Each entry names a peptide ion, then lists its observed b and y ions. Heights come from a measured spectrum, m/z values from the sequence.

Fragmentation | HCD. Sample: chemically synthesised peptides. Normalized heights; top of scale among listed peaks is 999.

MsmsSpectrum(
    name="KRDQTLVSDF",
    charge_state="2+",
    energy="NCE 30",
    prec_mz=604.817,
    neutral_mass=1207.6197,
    ions={166.086: (699, "y1"), 281.113: (490, "y2"), 285.203: (40, "b2"), 315.172: (20, "b5^2"), 368.145: (250, "y3"), 371.714: (370, "b6^2"), 400.230: (110, "b3"), 421.248: (340, "b7^2"), 464.764: (160, "b8^2"), 467.214: (90, "y4"), 522.278: (999, "b9^2"), 528.289: (90, "b4"), 580.298: (20, "y5"), 629.337: (110, "b5"), 742.421: (490, "b6"), 841.489: (949, "b7"), 928.521: (200, "b8"), 1043.548: (240, "b9"), 1080.532: (20, "y9")}
)

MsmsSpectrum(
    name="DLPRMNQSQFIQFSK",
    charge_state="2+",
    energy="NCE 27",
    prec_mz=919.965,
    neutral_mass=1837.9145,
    ions={234.145: (111, "y2"), 381.213: (222, "y3"), 509.272: (222, "y4"), 609.290: (111, "b10^2"), 805.909: (222, "y13^2"), 862.451: (999, "y14^2"), 1330.657: (222, "b11")}
)

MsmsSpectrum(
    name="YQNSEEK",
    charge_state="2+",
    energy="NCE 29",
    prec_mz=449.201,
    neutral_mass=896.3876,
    ions={147.113: (140, "y1"), 276.155: (210, "y2"), 292.129: (310, "b2"), 367.669: (30, "y6^2"), 405.198: (50, "y3"), 406.172: (20, "b3"), 492.230: (160, "y4"), 606.273: (999, "y5"), 734.332: (380, "y6")}
)

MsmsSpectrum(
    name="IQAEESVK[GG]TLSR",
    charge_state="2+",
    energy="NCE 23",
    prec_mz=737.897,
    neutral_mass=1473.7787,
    ions={175.119: (120, "y1"), 242.150: (559, "b2"), 262.151: (160, "y2"), 313.187: (140, "b3"), 375.235: (80, "y3"), 442.230: (140, "b4"), 476.283: (270, "y4"), 571.272: (80, "b5"), 617.325: (370, "y10^2"), 681.355: (330, "y11^2"), 718.421: (370, "y5"), 757.373: (110, "b7"), 817.489: (110, "y6"), 904.521: (350, "y7"), 999.511: (170, "b8"), 1033.564: (290, "y8"), 1162.606: (290, "y9"), 1213.642: (120, "b10"), 1233.643: (999, "y10"), 1300.674: (70, "b11")}
)

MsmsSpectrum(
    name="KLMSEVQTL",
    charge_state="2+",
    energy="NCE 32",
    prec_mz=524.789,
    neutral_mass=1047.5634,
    ions={132.102: (785, "y1"), 233.150: (999, "y2"), 242.186: (357, "b2"), 373.227: (214, "b3"), 589.301: (571, "b5"), 676.351: (285, "y6"), 688.370: (642, "b6"), 816.428: (357, "b7"), 917.476: (143, "b8")}
)

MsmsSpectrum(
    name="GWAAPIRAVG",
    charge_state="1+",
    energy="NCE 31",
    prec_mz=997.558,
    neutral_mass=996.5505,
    ions={244.108: (350, "b2"), 315.145: (939, "b3"), 386.182: (440, "b4"), 402.246: (170, "y4"), 483.235: (200, "b5"), 612.383: (470, "y6"), 683.420: (350, "y7"), 752.420: (999, "b7"), 754.457: (170, "y8"), 823.457: (190, "b8"), 922.526: (549, "b9"), 940.536: (140, "y9")}
)

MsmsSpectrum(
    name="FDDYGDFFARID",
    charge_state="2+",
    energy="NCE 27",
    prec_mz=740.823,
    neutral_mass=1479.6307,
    ions={247.129: (50, "y2"), 263.103: (320, "b2"), 378.130: (769, "b3"), 403.230: (160, "y3"), 474.267: (250, "y4"), 541.193: (80, "b4"), 552.261: (30, "y9^2"), 598.214: (50, "b5"), 617.762: (170, "b10^2"), 621.336: (370, "y5"), 674.304: (50, "b11^2"), 713.241: (110, "b6"), 768.404: (390, "y6"), 860.310: (60, "b7"), 883.431: (250, "y7"), 940.452: (999, "y8"), 1007.378: (20, "b8"), 1078.415: (10, "b9"), 1103.516: (350, "y9"), 1218.543: (300, "y10"), 1234.516: (60, "b10"), 1333.570: (180, "y11")}
)

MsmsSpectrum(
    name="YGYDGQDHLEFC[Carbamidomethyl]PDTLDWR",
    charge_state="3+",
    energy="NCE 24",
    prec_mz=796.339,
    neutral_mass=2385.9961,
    ions={175.119: (20, "y1"), 221.092: (230, "b2"), 361.198: (490, "y2"), 384.155: (70, "b3"), 451.722: (370, "y7^2"), 476.225: (60, "y3"), 499.182: (110, "b4"), 525.220: (10, "b9^2"), 531.737: (180, "y8^2"), 589.309: (50, "y4"), 589.741: (100, "b10^2"), 605.271: (30, "y9^2"), 663.275: (100, "b11^2"), 690.357: (150, "y5"), 743.291: (160, "b12^2"), 791.817: (10, "b13^2"), 794.864: (40, "y12^2"), 799.289: (10, "b7"), 805.384: (80, "y6"), 849.330: (30, "b14^2"), 852.378: (20, "y13^2"), 899.854: (20, "b15^2"), 902.437: (999, "y7"), 916.407: (10, "y14^2"), 936.348: (20, "b8"), 944.918: (250, "y15^2"), 1002.431: (340, "y16^2"), 1013.910: (50, "b17^2"), 1049.432: (20, "b9"), 1062.467: (120, "y8"), 1083.963: (250, "y17^2"), 1112.474: (360, "y18^2"), 1178.475: (120, "b10"), 1209.536: (80, "y9"), 1325.543: (110, "b11"), 1338.578: (40, "y10"), 1451.662: (10, "y11"), 1485.574: (110, "b12")}
)

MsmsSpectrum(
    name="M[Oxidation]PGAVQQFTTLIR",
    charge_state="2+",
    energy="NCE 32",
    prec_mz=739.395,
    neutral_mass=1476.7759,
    ions={175.119: (190, "y1"), 245.095: (280, "b2"), 288.203: (80, "y2"), 302.117: (120, "b3"), 373.154: (230, "b4"), 401.287: (80, "y3"), 472.222: (100, "b5"), 502.335: (120, "y4"), 503.788: (20, "y8^2"), 553.322: (10, "y9^2"), 600.281: (30, "b6"), 603.382: (250, "y5"), 665.878: (320, "y12^2"), 750.451: (420, "y6"), 878.509: (529, "y7"), 1006.568: (999, "y8"), 1105.636: (559, "y9"), 1176.674: (300, "y10"), 1233.695: (410, "y11"), 1330.748: (150, "y12")}
)

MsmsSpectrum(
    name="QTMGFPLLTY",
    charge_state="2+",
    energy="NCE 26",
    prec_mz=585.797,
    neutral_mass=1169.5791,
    ions={182.081: (460, "y1"), 283.129: (999, "y2"), 418.175: (50, "b4"), 565.244: (170, "b5"), 606.350: (160, "y5"), 775.381: (420, "b7"), 888.465: (290, "b8"), 989.512: (70, "b9")}
)

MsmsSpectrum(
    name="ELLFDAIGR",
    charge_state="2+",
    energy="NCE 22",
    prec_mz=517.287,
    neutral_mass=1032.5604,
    ions={175.119: (20, "y1"), 232.140: (320, "y2"), 243.134: (480, "b2"), 339.682: (120, "y6^2"), 345.224: (170, "y3"), 356.218: (180, "b3"), 396.224: (310, "y7^2"), 416.262: (290, "y4"), 452.766: (30, "y8^2"), 503.286: (30, "b4"), 531.289: (829, "y5"), 618.313: (10, "b5"), 678.357: (999, "y6"), 689.350: (20, "b6"), 791.441: (589, "y7"), 802.435: (10, "b7")}
)

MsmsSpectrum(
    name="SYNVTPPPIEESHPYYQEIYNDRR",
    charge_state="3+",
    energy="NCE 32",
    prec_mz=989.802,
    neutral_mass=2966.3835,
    ions={175.119: (100, "y1"), 251.103: (150, "b2"), 331.220: (180, "y2"), 365.146: (250, "b3"), 464.214: (90, "b4"), 565.262: (80, "b5"), 758.863: (50, "y11^2"), 759.367: (40, "b7"), 827.392: (10, "y12^2"), 836.437: (20, "y6"), 870.908: (50, "y13^2"), 935.429: (50, "y14^2"), 999.951: (40, "y15^2"), 1056.493: (20, "y16^2"), 1105.019: (210, "y17^2"), 1153.545: (250, "y18^2"), 1202.072: (999, "y19^2"), 1252.596: (250, "y20^2"), 1302.130: (50, "y21^2"), 1359.151: (20, "y22^2"), 1516.718: (20, "y11")}
)

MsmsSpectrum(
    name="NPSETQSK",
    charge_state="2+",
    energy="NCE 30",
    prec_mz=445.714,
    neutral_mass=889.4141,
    ions={147.113: (230, "y1"), 212.103: (160, "b2"), 234.145: (559, "y2"), 299.135: (20, "b3"), 362.203: (170, "y3"), 388.693: (999, "y7^2"), 463.251: (420, "y4"), 592.294: (310, "y5"), 679.326: (739, "y6"), 776.378: (130, "y7")}
)